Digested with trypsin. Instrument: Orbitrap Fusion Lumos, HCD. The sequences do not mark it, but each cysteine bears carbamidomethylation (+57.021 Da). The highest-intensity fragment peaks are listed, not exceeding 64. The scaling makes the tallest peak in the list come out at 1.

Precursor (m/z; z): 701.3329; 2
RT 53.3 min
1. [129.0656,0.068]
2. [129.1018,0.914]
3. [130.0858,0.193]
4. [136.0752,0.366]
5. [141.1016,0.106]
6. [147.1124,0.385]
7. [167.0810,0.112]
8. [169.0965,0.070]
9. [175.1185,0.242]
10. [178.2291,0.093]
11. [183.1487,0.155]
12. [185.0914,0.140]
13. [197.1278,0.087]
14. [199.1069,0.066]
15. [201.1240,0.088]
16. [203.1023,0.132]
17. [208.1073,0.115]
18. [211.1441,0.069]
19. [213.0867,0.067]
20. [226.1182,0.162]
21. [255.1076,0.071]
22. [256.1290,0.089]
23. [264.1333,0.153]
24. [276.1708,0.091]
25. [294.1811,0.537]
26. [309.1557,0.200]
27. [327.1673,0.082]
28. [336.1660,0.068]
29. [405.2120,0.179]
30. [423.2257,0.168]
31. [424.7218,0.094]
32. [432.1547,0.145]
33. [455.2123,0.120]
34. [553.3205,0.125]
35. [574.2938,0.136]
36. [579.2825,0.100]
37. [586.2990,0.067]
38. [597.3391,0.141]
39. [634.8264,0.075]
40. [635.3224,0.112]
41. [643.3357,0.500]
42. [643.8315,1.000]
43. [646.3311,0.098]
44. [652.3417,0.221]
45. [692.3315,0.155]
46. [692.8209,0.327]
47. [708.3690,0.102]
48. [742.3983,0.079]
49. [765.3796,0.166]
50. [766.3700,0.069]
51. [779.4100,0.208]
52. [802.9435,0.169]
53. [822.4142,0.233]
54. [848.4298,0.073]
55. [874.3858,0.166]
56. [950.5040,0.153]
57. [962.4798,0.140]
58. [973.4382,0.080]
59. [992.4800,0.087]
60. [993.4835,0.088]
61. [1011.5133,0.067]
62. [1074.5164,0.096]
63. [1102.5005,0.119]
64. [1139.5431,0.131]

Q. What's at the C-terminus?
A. Lysine, written K.

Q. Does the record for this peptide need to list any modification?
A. Yes. Mods: phosphorylation on S3.

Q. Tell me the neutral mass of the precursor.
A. Neutral mass: 1400.651 Da; formula: (m/z − 1.00728) × 2.

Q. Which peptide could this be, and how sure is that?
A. QGS(ph)VKNWVEFK
Match confidence: 99%
Lower-ranked matches: n/a

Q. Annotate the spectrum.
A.
y1 147.1124
y2 294.1811
y3 423.2257
y5 708.3690
y6 822.4142
y7 950.5040
y1-H2O 129.1018
y1-NH3 130.0858
y2-H2O 276.1708
y3-H2O 405.2120
b3-H3PO4 255.1076
b10-H3PO4^2 579.2825
precursor-H3PO4^2 652.3417
precursor-H2O^2 692.3315
precursor-NH3^2 692.8209

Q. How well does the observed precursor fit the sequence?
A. With a calculated m/z of 701.3318, the error comes to +1.6 ppm.

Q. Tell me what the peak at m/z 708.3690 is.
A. m/z 708.3690, ion y5, the last 5 residues (WVEFK), charge 1+.

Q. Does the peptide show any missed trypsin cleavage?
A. Uncut after K5; total 1.